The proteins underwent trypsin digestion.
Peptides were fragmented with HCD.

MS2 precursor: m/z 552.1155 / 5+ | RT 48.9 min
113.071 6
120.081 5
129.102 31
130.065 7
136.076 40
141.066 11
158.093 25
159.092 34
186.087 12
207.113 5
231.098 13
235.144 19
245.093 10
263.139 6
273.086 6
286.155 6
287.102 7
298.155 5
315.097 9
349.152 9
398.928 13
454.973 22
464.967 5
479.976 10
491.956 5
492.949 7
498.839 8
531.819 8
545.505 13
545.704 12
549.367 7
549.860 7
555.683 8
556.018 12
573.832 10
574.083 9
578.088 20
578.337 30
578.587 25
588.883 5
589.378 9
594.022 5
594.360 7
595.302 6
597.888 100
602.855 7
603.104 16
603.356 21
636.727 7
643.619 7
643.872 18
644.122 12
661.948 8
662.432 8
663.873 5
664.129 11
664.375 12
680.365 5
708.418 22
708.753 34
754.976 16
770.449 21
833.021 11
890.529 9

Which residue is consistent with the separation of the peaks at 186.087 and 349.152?
The peaks are 163.065 apart, matching tyrosine (Y) with residue mass 163.063.

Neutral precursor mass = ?
By the relation M = (m/z − 1.00728) × 5, M is 2755.541 Da.

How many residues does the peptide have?
23 residues in total.

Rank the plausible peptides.
1. NAYVWSQKDGVWKPTLVILRINR - 99%

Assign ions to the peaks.
136.08 = imm Y; 158.09 = a2; 159.09 = imm W; 186.09 = b2; 235.14 = internal YV-CO; 263.14 = internal YV; 286.16 = internal VW; 349.15 = b3; 398.93 = y10+++; 498.84 = y8++; 549.37 = y9++; 555.68 = y14+++; 556.02 = y14+++ isotope; 588.88 = y10-H2O++; 589.38 = y10-NH3++; 594.02 = y15+++; 594.36 = y15+++ isotope; 597.89 = y10++; 636.73 = y16+++; 708.42 = y18+++; 708.75 = y18+++ isotope; 754.98 = y12++; 770.45 = y19+++; 833.02 = y14++; 890.53 = y15++